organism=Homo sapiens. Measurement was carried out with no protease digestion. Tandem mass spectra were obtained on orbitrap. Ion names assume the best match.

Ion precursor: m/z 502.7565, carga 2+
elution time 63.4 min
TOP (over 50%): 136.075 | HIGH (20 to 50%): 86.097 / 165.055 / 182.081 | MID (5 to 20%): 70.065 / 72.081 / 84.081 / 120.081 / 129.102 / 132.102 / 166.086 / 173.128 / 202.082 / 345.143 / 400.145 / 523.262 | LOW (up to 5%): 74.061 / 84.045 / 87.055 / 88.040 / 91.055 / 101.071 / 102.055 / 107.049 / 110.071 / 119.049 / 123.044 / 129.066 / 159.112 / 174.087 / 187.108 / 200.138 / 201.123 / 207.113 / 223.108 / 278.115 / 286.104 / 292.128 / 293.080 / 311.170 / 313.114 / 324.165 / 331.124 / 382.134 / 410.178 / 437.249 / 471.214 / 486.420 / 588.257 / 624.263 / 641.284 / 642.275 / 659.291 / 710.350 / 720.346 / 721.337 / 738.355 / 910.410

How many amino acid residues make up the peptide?
Residue count: 9.

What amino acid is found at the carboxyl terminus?
Y = tyrosine.

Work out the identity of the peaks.
182.081 (y1), 187.108 (b2), 324.165 (b3), 437.249 (b4), 710.350 (b7), 159.112 (a2), 173.128 (LS-CO internal), 201.123 (LS internal), 72.081 (imm V), 84.045 (imm E-H2O), 86.097 (imm L/I), 102.055 (imm E), 110.071 (imm H), 136.075 (imm Y)

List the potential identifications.
SVHLSGELY, probability 98%